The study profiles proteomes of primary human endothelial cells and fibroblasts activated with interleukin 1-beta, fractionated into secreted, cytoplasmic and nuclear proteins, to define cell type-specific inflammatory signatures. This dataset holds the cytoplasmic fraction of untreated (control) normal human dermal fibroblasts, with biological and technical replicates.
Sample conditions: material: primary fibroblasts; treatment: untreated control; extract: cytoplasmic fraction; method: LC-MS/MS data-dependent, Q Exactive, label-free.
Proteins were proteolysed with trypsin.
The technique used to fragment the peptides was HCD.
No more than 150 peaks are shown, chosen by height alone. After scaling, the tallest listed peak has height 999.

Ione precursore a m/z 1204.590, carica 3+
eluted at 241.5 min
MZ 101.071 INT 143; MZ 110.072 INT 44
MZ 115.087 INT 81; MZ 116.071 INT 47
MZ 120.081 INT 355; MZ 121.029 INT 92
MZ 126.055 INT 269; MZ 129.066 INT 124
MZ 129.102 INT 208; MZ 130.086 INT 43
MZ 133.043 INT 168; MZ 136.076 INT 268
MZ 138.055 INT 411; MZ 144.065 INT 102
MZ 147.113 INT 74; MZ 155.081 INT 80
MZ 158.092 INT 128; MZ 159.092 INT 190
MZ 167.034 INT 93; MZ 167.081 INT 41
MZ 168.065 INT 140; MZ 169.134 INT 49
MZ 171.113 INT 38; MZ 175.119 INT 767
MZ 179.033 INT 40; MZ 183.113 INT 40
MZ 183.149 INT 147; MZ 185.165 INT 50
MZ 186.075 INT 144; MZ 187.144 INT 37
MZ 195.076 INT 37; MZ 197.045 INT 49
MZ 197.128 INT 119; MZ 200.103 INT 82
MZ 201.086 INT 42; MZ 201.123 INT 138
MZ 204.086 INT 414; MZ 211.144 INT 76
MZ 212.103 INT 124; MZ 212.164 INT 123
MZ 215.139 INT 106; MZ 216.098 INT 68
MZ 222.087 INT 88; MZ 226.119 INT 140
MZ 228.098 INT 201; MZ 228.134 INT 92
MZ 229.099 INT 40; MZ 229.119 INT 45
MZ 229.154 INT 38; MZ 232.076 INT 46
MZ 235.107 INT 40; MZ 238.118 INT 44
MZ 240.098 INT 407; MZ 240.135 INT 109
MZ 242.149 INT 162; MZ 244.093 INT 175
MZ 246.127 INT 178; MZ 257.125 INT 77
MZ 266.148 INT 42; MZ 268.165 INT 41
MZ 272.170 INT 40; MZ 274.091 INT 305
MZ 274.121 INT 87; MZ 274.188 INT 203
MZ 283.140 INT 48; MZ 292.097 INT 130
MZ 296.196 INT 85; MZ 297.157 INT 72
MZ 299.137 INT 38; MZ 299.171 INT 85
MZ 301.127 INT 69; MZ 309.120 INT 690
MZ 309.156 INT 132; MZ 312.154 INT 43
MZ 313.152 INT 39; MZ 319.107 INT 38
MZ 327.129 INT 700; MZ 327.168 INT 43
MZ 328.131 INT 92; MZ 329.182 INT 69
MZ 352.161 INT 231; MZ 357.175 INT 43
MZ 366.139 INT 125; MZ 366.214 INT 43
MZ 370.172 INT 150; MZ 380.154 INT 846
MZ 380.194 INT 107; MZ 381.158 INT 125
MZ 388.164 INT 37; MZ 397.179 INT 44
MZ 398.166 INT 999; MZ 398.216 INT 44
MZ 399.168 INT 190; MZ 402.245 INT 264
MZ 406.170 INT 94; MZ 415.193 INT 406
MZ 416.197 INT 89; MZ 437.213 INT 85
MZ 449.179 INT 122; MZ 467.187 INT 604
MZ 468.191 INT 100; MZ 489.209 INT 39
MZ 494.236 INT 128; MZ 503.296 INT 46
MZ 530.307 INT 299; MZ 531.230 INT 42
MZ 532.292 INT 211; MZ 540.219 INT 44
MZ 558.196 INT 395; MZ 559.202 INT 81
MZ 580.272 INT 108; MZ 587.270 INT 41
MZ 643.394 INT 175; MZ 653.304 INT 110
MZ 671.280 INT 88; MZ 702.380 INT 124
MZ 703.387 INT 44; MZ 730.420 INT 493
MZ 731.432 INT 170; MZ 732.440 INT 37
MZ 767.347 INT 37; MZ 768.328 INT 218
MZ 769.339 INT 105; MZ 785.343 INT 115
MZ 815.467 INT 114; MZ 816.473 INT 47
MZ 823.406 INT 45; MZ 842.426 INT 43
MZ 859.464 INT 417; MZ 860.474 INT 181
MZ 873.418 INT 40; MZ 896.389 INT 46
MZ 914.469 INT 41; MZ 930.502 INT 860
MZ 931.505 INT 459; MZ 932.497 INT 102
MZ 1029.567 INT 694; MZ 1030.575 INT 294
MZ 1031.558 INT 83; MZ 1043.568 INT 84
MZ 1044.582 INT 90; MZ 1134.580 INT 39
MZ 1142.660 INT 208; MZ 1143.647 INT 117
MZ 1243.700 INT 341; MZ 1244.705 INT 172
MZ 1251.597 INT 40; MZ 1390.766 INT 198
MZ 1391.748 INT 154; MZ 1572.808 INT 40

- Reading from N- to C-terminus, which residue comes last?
  It is arginine (R).

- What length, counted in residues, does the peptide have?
  Number of residues: 32.

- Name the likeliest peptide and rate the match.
  [-17.0265]-QQSAC[+57.0215]IGGPPNAC[+57.0215]LDQLQNWFTIVAESLQQVR (very high, 99%)

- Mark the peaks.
  y1 = 175.119, y2 = 274.188, y3 = 402.245, y4 = 530.307, y5 = 643.394, y6 = 730.420, y7 = 859.464, y8 = 930.502, y9 = 1029.567, y10 = 1142.660, y11 = 1243.700, y12 = 1390.766, b2 = 240.098, b3 = 327.129, b4 = 398.166, b5 = 558.196, b6 = 671.280, y1-NH3 = 158.092, y7-NH3 = 842.426, b2-H2O = 222.087, b3-H2O = 309.120, b4-H2O = 380.154, a2 = 212.103, a3 = 299.137, a4 = 370.172, GP internal = 155.081, IG internal = 171.113, SL-H2O internal = 183.113, TI-CO internal = 187.144, TI-H2O internal = 197.128, AE internal = 201.086, SL internal = 201.123, TI internal = 215.139, QS internal = 216.098, QV internal = 228.134, LD internal = 229.119, AC[+57.0215] internal = 232.076, QL internal = 242.149, DQ internal = 244.093, C[+57.0215]I-CO internal = 246.127, QQ internal = 257.125, C[+57.0215]I internal = 274.121, PNA internal = 283.140, PPN internal = 309.156, SAC[+57.0215] internal = 319.107, SLQ internal = 329.182, LDQ internal = 357.175, PPNA internal = 380.194, C[+57.0215]IGG internal = 388.164, PPNAC[+57.0215]L internal = 653.304, Imm-Q = 101.071, Imm-F = 120.081, Imm-C(cam) = 133.043, Imm-W = 159.092, b3 13C = 328.131, b4-H2O 13C = 381.158, b4 13C = 399.168, b5 13C = 559.202, y7 13C = 860.474, y8 13C = 931.505, y9 13C = 1030.575, y11 13C = 1244.705

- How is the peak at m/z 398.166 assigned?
  m/z 398.166 is labelled b4, which refers to the first 4 residues (QQSA), charge 1+.

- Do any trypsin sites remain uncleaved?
  Missed sites: 0.

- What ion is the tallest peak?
  m/z 398.166 is assigned as b4, that is, the first 4 residues (QQSA), charge 1+.

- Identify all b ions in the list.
  b2, b3, b4, b5 and b6.